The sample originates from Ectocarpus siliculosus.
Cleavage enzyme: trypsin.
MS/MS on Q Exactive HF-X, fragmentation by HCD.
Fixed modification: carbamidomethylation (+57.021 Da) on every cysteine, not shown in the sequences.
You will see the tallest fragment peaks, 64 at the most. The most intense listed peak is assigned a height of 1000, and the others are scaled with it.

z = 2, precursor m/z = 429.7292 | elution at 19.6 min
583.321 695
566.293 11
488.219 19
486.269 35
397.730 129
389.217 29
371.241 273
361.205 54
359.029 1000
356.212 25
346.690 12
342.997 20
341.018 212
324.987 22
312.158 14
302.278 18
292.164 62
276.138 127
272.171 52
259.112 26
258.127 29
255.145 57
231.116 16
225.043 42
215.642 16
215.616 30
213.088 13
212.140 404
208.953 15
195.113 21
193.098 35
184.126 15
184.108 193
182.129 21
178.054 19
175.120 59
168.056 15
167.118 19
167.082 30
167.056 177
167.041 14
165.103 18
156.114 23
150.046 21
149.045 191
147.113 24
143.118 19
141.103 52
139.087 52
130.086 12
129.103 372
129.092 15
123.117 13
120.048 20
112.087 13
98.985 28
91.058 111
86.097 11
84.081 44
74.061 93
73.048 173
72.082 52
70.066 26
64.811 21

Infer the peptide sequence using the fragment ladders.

Neutral precursor mass: 857.444 Da, from m/z 429.7292 at charge 2+.

Start at 19.018 (water plus a proton) and follow the y series from the C-terminus:
y1 175.120: +156.102 = R
y2 272.171: +97.051 = P
y3 371.241: +99.070 = V
y4 486.269: +115.028 = D
y5 583.321: +97.052 = P
How far from the last y ion to MH+? 275.13 = possibly F + Q, or K + M(+15.99) (order not shown)

The b ladder begins at 1.007 (a proton) and is read from the N-terminus:
b2 276.138: +275.131 = possibly F + Q, or K + M(+15.99) (order not shown)
b4 488.219: +212.081 = possibly D + P (order not shown)
How far from the last b ion to MH+ minus water? 352.22 = a gap, not read here

These steps get as far as {275.131}PDVPR, leaving the gaps open.

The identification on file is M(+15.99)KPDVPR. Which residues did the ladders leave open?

275.131: M(+15.99)K, 275.130 by calculation
The peptide's calculated mass is 857.443 Da.

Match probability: 0.99
Identified fragments: immonium P = 70.066; immonium V = 72.082; immonium K-NH3 = 84.081; immonium R-NH3 = 112.087; a1+ = 120.048; y1+ = 175.120; b2-CH4SO+ = 212.140; y2-NH3+ = 255.145; b2-H2O+ = 258.127; b2-NH3+ = 259.112; y2+ = 272.171; b2+ = 276.138; y5++ = 292.164; PDV internal = 312.158; y6++ = 356.212; y3+ = 371.241; precursor-CH4SO++ = 397.730; y4+ = 486.269; b4+ = 488.219; y5-NH3+ = 566.293; y5+ = 583.321